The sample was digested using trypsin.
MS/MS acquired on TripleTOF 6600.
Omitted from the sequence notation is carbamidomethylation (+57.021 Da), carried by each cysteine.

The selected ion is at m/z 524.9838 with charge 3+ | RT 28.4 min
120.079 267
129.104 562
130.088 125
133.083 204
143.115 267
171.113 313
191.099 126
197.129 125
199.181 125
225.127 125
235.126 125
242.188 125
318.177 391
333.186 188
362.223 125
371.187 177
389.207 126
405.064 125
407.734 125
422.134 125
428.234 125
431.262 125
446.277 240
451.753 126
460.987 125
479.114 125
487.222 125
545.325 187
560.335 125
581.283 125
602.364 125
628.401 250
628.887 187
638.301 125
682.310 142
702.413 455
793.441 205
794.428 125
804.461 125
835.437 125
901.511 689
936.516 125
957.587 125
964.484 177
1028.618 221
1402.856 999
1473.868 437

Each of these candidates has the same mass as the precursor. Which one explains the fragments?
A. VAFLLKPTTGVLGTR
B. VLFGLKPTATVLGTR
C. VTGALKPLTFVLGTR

A

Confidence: very high
Annotation:
333.186 → y3
446.277 → y4
602.364 → y6
804.461 → y8
901.511 → y9
628.401 → y12++
1402.856 → y13
1473.868 → y14
171.113 → b2
318.177 → b3
431.262 → b4
1028.618 → b10
143.115 → a2
242.188 → internal LK
120.079 → Imm-F